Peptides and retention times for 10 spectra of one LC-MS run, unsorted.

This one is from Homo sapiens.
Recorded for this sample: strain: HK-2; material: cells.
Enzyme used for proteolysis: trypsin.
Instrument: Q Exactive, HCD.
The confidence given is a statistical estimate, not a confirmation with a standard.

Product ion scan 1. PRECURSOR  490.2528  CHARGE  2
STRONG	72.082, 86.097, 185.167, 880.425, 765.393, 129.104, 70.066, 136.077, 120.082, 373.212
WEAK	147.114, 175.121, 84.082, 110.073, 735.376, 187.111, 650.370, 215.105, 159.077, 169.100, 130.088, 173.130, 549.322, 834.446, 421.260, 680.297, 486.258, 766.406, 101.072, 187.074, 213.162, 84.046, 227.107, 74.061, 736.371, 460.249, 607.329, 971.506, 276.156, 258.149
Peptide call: VDDTQFVR
ID confidence: firm, 99%
Annotation:
m/z 72.082: imm V
m/z 74.061: imm T
m/z 84.046: imm Q-NH3
m/z 101.072: imm Q
m/z 120.082: imm F
m/z 175.121: y1
m/z 187.111: a2
m/z 215.105: b2
m/z 421.260: y3
m/z 549.322: y4
m/z 650.370: y5
m/z 765.393: y6
m/z 880.425: y7
RT: 20.2 min

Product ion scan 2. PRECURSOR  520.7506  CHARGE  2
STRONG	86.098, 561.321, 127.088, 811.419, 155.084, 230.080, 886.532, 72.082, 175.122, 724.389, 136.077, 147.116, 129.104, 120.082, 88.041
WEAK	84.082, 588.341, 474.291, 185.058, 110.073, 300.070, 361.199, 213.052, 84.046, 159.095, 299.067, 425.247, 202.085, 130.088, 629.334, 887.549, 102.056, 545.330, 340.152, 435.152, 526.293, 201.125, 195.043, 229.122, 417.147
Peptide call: DNSYSLWR
ID confidence: firm, 99%
Annotation:
m/z 86.098: imm L/I
m/z 88.041: a1
m/z 136.077: imm Y
m/z 159.095: imm W
m/z 175.122: y1
m/z 201.125: int(SL)
m/z 202.085: a2
m/z 213.052: b2-NH3
m/z 230.080: b2
m/z 361.199: y2
m/z 474.291: y3
m/z 561.321: y4
m/z 724.389: y5
m/z 811.419: y6
RT: 36.8 min

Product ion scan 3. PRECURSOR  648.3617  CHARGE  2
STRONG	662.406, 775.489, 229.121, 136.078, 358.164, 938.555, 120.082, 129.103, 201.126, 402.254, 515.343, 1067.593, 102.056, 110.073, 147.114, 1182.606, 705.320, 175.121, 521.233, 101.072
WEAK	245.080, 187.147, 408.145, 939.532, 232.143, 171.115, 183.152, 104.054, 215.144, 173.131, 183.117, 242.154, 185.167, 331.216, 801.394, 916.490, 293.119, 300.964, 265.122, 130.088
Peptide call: LDEYIFLAVGR
ID confidence: firm, 99%
Annotation:
m/z 102.056: imm E
m/z 120.082: imm F
m/z 136.078: imm Y
m/z 171.115: int(AV)
m/z 175.121: y1
m/z 201.126: a2
m/z 229.121: b2
m/z 232.143: y2
m/z 245.080: int(DE)
m/z 331.216: y3
m/z 358.164: b3
m/z 402.254: y4
m/z 408.145: int(DEY)
m/z 521.233: b4
m/z 662.406: y6
m/z 775.489: y7
m/z 938.555: y8
m/z 1067.593: y9
RT: 99.9 min

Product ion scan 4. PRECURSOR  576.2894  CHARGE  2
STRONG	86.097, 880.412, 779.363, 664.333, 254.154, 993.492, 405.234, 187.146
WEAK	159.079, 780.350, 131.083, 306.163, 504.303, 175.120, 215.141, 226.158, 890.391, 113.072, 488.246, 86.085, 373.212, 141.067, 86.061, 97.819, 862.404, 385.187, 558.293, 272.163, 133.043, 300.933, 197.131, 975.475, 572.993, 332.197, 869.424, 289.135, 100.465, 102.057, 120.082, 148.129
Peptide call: GTLTDC(cam)VVMR
ID confidence: firm, 99%
Annotation:
m/z 86.097: imm L/I
m/z 131.083: a2
m/z 133.043: imm C(cam)
m/z 141.067: b2-H2O
m/z 159.079: b2
m/z 175.120: y1
m/z 187.146: int(TL-CO)
m/z 197.131: int(TL-H2O)
m/z 215.141: int(TL)
m/z 254.154: b3-H2O
m/z 272.163: b3
m/z 289.135: y2-NH3
m/z 306.163: y2
m/z 373.212: b4
m/z 405.234: y3
m/z 488.246: y8-H2O^2
m/z 504.303: y4
m/z 664.333: y5
m/z 779.363: y6
m/z 862.404: y7-H2O
m/z 880.412: y7
m/z 975.475: y8-H2O
m/z 993.492: y8
RT: 28.3 min

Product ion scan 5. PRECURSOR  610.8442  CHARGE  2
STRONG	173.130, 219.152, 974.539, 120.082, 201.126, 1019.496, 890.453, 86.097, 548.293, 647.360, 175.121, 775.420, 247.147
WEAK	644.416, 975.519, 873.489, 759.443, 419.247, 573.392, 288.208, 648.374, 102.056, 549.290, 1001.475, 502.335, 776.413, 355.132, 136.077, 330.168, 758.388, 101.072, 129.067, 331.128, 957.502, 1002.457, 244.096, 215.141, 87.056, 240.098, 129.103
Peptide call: FVTNDAATILR
ID confidence: firm, 99%
Annotation:
m/z 86.097: imm L/I
m/z 87.056: imm N
m/z 120.082: imm F
m/z 175.121: y1
m/z 219.152: a2
m/z 247.147: b2
m/z 288.208: y2
m/z 331.128: int(TND)
m/z 502.335: y4
m/z 644.416: y6
m/z 759.443: y7
m/z 873.489: y8
m/z 957.502: y9-NH3
m/z 974.539: y9
RT: 45.5 min

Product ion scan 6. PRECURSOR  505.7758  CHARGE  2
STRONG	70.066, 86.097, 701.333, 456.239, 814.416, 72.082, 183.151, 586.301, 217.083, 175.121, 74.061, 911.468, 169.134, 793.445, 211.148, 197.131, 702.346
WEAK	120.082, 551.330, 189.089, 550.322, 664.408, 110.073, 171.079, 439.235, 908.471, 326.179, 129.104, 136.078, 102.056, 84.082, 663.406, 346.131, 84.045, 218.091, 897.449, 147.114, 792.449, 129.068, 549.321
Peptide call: VPLDFYTR
ID confidence: firm, 99%
Annotation:
m/z 70.066: imm P
m/z 72.082: imm V
m/z 74.061: imm T
m/z 86.097: imm L/I
m/z 120.082: imm F
m/z 136.078: imm Y
m/z 169.134: a2
m/z 175.121: y1
m/z 183.151: int(PL-CO)
m/z 197.131: b2
m/z 211.148: int(PL)
m/z 439.235: y3
m/z 456.239: y7^2
m/z 586.301: y4
m/z 701.333: y5
m/z 814.416: y6
m/z 911.468: y7
RT: 42.8 min

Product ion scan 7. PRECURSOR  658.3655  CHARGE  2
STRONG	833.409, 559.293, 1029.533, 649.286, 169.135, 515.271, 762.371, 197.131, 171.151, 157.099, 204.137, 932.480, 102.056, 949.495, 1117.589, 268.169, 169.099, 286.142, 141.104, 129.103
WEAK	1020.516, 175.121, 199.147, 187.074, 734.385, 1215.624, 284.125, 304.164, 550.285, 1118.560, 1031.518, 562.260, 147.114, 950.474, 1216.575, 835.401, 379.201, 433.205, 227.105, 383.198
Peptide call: VVPASQC(cam)GSLIGK
ID confidence: firm, 99%
Annotation:
m/z 129.103: y1-H2O
m/z 147.114: y1
m/z 171.151: a2
m/z 199.147: b2
m/z 204.137: y2
m/z 268.169: int(VPA)
m/z 550.285: y11-H2O^2
m/z 559.293: y11^2
m/z 734.385: y7
m/z 932.480: y9-NH3
m/z 949.495: y9
m/z 1020.516: y10
m/z 1117.589: y11
RT: 22.6 min

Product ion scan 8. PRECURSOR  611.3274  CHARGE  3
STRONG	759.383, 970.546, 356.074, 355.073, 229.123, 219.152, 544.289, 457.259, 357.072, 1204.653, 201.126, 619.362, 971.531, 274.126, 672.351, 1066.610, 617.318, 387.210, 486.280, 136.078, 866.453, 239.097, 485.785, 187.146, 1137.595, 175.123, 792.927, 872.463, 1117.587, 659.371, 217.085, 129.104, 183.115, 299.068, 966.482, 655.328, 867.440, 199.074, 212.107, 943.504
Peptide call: IC(cam)LVMLETLSQSPQGR
ID confidence: firm, 99%
Annotation:
m/z 175.123: y1
m/z 274.126: b2
m/z 387.210: b3
m/z 457.259: y4
m/z 486.280: b4
m/z 544.289: y5
m/z 617.318: b5
m/z 655.328: y6-NH3
m/z 672.351: y6
m/z 759.383: y7
m/z 872.463: y8
RT: 103.7 min

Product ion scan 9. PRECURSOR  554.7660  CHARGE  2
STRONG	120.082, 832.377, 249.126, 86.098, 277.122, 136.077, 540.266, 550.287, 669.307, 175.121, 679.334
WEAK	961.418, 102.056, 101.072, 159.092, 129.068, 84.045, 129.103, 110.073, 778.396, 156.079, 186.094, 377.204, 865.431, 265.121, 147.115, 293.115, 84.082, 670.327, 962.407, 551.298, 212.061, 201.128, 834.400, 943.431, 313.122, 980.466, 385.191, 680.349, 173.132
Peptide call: GADSVEPMFR
ID confidence: firm, 99%
Annotation:
m/z 84.045: imm E-H2O
m/z 101.072: a2
m/z 102.056: imm E
m/z 120.082: imm F
m/z 129.068: b2
m/z 175.121: y1
m/z 313.122: b4-H2O
m/z 550.287: y4
m/z 679.334: y5
m/z 778.396: y6
m/z 865.431: y7
m/z 980.466: y8
RT: 28.5 min

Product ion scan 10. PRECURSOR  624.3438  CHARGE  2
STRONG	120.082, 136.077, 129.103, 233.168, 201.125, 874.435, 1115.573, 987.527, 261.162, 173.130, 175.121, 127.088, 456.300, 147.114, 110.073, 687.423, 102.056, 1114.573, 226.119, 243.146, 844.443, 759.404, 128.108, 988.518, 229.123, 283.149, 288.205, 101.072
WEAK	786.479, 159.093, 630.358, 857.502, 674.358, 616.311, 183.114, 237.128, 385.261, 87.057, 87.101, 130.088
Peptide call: LFIDEIDAVGR
ID confidence: firm, 99%
Annotation:
m/z 102.056: imm E
m/z 120.082: imm F
m/z 175.121: y1
m/z 233.168: a2
m/z 261.162: b2
m/z 630.358: y6
m/z 759.404: y7
m/z 874.435: y8
m/z 987.527: y9
RT: 72.9 min